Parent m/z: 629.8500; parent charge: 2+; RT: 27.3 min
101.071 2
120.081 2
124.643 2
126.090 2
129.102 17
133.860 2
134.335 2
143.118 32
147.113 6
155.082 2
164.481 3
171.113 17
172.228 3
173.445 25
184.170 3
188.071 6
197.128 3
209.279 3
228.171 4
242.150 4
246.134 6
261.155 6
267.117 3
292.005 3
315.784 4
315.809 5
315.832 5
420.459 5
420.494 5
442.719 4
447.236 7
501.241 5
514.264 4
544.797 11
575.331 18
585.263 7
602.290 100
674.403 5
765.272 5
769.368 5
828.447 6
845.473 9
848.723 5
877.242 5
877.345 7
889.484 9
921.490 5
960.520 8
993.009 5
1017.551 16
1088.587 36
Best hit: AVAGASQVKWNK
Match probability: 99%
PTMs: none; Precursor error: +2.0 ppm; Intensity explained: 42%; Cleavages seen: 9 of 11; Protein: GATOR2 complex protein WDR59 (WDR59, Q6PJI9); Protein positions: 147-158; Precursor neutral mass: 1257.685 Da
Assigned peaks:
101.071: imm Q
129.102: y1-H2O
143.118: a2
147.113: y1
171.113: b2
242.150: b3
261.155: y2
447.236: y3
544.797: y10++
575.331: y4
674.403: y5
889.484: y7
960.520: y8
1017.551: y9
1088.587: y10

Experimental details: Organism(s): Homo sapiens. Keep in mind that nobody digested this sample with a protease before measuring it. Recorded on Orbitrap Fusion.